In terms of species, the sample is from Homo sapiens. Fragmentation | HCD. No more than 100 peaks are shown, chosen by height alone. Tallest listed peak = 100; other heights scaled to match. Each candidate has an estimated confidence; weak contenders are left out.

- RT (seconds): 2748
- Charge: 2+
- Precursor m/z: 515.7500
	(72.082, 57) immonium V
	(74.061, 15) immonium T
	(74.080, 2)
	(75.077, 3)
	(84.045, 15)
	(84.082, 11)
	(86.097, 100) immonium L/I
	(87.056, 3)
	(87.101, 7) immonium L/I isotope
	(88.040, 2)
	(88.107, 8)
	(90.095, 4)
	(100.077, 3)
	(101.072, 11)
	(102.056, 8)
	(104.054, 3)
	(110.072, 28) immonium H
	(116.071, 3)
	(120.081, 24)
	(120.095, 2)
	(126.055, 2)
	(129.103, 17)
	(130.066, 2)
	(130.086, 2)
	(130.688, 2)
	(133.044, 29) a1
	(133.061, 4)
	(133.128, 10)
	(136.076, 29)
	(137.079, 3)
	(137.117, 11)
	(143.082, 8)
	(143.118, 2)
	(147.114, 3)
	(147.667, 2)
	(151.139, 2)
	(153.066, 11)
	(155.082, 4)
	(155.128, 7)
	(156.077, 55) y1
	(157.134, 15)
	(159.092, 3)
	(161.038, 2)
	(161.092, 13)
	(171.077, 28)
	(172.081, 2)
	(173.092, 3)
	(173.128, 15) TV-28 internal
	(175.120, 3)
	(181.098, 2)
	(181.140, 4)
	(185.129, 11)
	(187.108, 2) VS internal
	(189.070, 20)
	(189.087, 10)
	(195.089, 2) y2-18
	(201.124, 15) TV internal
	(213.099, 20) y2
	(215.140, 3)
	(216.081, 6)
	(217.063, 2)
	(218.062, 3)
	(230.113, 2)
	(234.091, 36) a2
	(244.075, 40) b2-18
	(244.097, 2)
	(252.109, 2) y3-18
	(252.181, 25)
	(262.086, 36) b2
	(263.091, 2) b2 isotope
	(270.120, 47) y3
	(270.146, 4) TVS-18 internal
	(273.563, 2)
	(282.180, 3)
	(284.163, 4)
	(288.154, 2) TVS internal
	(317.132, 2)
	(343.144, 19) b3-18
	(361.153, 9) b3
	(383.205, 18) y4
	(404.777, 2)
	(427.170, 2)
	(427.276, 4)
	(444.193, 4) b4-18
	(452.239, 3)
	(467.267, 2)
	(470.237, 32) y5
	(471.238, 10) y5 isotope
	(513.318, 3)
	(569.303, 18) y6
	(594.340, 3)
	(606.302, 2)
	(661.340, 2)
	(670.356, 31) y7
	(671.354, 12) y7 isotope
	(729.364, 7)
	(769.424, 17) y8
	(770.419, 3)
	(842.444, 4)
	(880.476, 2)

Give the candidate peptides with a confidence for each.
C(+57.02)TVTVSIGGH
Match probability: 90%
Close rivals: -

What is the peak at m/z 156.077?
At m/z 156.077: y1, corresponding to the last residue (H), charge 1+.

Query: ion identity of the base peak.
m/z 86.097 represents immonium L/I, namely the immonium ion of leucine or isoleucine.